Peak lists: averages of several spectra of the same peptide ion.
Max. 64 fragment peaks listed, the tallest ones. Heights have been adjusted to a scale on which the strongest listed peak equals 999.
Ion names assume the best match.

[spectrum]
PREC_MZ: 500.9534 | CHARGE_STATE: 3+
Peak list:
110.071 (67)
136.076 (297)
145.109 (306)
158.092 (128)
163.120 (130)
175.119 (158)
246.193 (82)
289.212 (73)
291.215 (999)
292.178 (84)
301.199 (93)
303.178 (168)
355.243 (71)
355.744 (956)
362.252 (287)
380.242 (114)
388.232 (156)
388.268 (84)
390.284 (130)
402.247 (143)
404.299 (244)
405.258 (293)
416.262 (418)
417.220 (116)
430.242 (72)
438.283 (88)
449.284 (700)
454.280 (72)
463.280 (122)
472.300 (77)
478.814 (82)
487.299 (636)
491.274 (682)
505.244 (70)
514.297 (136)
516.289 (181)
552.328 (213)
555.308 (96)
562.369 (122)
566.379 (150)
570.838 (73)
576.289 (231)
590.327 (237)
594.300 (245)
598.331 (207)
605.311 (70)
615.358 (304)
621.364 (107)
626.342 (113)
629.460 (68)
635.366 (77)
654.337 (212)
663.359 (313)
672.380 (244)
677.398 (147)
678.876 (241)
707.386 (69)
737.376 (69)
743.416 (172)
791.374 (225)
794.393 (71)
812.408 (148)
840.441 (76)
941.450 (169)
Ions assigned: 291.215 y1, 355.744 y3^2, 514.297 y6^2, 570.838 y7^2, 621.364 y8^2, 605.311 b4, 791.374 b6, 145.109 cleaved tag
Sequence: (itraq4)-DTLMADFK(itraq4)K(itraq4), probability 99%
PTMs: an iTRAQ 4-plex tag on the N-terminus, an iTRAQ 4-plex tag on K8 and an iTRAQ 4-plex tag on K9
Monoisotopic mass: 1499.8383 Da

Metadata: Source organism: Plasmodium falciparum. The data were collected using HCD fragmentation.